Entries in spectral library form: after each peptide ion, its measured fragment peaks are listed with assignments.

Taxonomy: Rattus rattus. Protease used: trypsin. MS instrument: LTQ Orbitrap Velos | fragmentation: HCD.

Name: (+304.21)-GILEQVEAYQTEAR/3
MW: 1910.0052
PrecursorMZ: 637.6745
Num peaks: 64
101.07 16 immonium Q
102.06 25 immonium E
129.07 10
136.08 46 immonium Y
143.10 3
145.11 4
147.11 3
158.09 10 y1-NH3+
173.09 4 internal EA-CO
175.12 27 y1+
181.10 6
182.13 3
183.08 3 internal EA-H2O
183.11 7
200.14 3
201.09 5 internal EA
201.12 4 internal VE-CO
201.18 7
203.18 4
207.11 6
212.10 7
213.09 5 internal TE-H2O
215.14 4 internal LE-CO
219.19 4
229.12 6 internal VE
229.13 6 y2-NH3+
231.10 4 internal TE
240.10 14 internal EQ-H2O
243.13 9 internal LE
246.16 34 y2+
258.11 5 internal EQ
292.13 9 internal YQ
294.14 3 y5-NH3++
294.70 5
305.21 4 whole tag
359.22 4
362.23 70 b1+
375.20 6 y3+
429.09 9
445.12 60
447.32 38 a2+
458.23 12 y4-H2O+
474.32 3
475.32 100 b2+
476.25 14 y4+
560.40 8 a3+
569.27 3
586.29 6 y5-H2O+
587.28 6 y5-NH3+
588.40 57 b3+
604.30 9 y5+
689.45 6 a4+
717.44 32 b4+
734.47 7
749.36 4 y6-H2O+
767.37 17 y6+
817.51 4 a5+
820.40 5 y7-H2O+
838.41 15 y7+
845.50 29 b5+
944.57 3 b6+
949.44 8 y8-H2O+
967.45 16 y8+
1066.52 4 y9+
Match confidence: 99%